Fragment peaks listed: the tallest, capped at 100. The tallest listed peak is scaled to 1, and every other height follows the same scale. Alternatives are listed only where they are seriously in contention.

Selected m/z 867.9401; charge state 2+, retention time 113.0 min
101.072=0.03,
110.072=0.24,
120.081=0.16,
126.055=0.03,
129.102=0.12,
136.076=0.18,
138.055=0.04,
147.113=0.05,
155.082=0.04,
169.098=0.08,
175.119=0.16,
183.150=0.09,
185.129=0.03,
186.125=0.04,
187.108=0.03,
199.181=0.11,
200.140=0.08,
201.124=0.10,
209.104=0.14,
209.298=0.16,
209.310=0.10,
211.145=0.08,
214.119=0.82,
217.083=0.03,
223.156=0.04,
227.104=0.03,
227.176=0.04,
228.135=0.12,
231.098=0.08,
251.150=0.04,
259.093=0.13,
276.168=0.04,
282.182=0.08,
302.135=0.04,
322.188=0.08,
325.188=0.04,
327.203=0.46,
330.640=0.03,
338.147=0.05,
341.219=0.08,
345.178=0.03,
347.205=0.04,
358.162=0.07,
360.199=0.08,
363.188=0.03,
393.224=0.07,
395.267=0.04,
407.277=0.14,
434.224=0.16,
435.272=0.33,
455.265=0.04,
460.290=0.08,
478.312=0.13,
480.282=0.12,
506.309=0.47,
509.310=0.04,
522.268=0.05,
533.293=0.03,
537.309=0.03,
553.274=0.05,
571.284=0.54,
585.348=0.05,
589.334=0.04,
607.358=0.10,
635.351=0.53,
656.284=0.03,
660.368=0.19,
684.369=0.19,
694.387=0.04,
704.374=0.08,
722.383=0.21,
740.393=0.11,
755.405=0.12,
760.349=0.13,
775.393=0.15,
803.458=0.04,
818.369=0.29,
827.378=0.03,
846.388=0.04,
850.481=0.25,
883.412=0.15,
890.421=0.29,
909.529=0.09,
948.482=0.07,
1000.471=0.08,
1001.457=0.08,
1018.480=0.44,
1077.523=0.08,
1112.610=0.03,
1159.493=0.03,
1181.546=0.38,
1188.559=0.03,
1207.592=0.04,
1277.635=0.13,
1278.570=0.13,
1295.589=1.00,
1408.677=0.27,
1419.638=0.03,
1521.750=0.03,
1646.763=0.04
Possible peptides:
1. VNLINYQDDAELATR (confidence 0.99)
Chemical formula: C74H119N21O27; Explained intensity: 39%; Backbone bonds with an ion: 13 of 14; Protein: Catenin beta-1 (CTNNB1, P35222); Position in protein: 137-151; Neutral mass: 1733.866 Da
Ion assignments:
1295.589 y11
214.119 b2
327.203 b3
1018.480 y9
1181.546 y10
890.421 y8
1408.677 y12
660.368 y6
136.076 imm Y
175.119 y1
775.393 y7
1278.570 y11-NH3
460.290 y4
1001.457 y9-NH3
341.219 int. NLI
1000.471 y9-H2O
276.168 y2
455.265 int. NLIN
589.334 y5
347.205 y3
186.125 a2
101.072 imm Q
1521.750 y13
537.309 b5-NH3

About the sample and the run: Species of origin: Homo sapiens. Sample conditions: material: stimulated saliva; extract: LysC and trypsin digest; method: nano-LC C18 reversed phase, Q Exactive HF, top12 DDA HCD. The spectra were recorded with HCD fragmentation.